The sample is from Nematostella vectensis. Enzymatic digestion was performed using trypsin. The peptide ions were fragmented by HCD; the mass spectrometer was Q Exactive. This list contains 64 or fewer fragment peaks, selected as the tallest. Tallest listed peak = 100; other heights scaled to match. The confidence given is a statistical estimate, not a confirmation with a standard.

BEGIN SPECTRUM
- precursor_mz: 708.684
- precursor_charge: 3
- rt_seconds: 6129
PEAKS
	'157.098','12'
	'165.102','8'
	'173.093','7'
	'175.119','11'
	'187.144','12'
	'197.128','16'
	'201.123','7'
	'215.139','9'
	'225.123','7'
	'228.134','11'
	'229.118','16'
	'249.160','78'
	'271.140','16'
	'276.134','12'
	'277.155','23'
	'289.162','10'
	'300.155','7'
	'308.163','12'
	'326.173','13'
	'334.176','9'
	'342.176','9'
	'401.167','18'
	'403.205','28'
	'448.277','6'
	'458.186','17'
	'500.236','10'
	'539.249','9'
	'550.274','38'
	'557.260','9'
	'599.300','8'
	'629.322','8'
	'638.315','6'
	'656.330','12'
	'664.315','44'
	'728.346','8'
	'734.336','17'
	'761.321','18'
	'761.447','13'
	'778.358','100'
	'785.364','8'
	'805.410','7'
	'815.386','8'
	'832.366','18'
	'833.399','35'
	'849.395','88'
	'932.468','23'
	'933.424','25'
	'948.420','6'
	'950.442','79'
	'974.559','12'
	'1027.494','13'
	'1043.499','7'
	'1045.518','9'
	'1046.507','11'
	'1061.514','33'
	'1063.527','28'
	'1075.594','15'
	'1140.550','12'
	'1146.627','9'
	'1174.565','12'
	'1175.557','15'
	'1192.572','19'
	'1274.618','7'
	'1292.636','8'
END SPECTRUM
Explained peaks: y1 (175.12), y2 (289.16), y3 (403.21), y4 (550.27), y5 (664.32), y6 (778.36), y7 (849.40), y8 (950.44), y9 (1063.53), y10 (1192.57), b2 (277.16), b3 (334.18), b7 (734.34), b8 (833.40), b9 (932.47), b10 (1061.51), y7-NH3 (832.37), y8-NH3 (933.42), y9-H2O (1045.52), y9-NH3 (1046.51), y10-H2O (1174.57), y11-NH3 (1274.62), b8-H2O (815.39), b10-H2O (1043.50), a2 (249.16), a8 (805.41), int TA (173.09), int LT-CO (187.14), int LT-H2O (197.13), int VE-CO (201.12), int LT (215.14), int VE (229.12), int PSTD (401.17), int PSTDV (500.24), int PSTDVV (599.30)
Potential peptides:
#1 LYGPSTDVVELTANNFNNR (confidence 0.99)
Molecular formula: C92H142N26O32 | Matched intensity: 73% | Bond coverage: 14 of 18 | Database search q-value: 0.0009 | From protein: protein disulfide-isomerase (NEMVEDRAFT_v1g117546, A7SGL1) | Residues: 7-25 | Protein's organism: Nematostella vectensis | Measured neutral mass: 2123.030 Da | Specificity: one end was not made by the enzyme